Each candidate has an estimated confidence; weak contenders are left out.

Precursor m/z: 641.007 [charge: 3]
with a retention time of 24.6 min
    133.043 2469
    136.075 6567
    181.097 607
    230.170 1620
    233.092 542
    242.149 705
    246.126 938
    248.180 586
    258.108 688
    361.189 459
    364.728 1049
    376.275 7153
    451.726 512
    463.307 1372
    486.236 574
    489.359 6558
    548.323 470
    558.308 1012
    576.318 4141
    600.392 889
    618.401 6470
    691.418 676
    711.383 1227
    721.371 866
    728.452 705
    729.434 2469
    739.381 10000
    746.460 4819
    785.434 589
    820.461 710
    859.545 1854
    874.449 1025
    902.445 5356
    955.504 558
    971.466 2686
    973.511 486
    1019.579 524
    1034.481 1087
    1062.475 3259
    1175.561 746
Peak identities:
y1	376.275
y2	489.359
y3	618.401
y4	746.460
y5	859.545
y6	1019.579
b4	576.318
b5	739.381
b6	902.445
b7	1062.475
b8	1175.561
y3-H2O	600.392
y4-H2O	728.452
y4-NH3	729.434
y4-H2O++	364.728
b4-H2O	558.308
b5-H2O	721.371
a4	548.323
a5	711.383
a6	874.449
a7	1034.481
LQ internal	242.149
QE internal	258.108
immonium C(cam)	133.043
immonium Y	136.075
whole tag	230.170
First choice: [+229.1629]-STGTYYC[+57.0215]LQELK[+229.1629] (99%)
Modified residues: a TMT 6/10/11-plex tag on the N-terminus, carbamidomethylation on C7 and a TMT 6/10/11-plex tag on K12 | Molecular formula: C80[13C]8H139N17[15N]2O26S | Calculated monoisotopic mass: 1920.0068 Da | Intensity explained: 87% | Cleavages seen: 8 of 11 | Source protein: Acyltransferase-like protein (CTHT_0068560, G0SH37) | Order taken from the database: S1-T4

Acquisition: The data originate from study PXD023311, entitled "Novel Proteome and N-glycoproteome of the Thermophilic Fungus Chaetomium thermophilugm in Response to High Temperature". In terms of species, the sample is from Thermochaetoides thermophila. Conditions of this sample: strain: CGMCC 3.17990; material: mycelium; medium: CCM medium; time: 3 days growth; temperature: 30, 50 and 55 °C mixed in one TMT set; fraction: 8. The protease used was trypsin. For these measurements the instrument was Q Exactive Plus and fragmentation was done by HCD.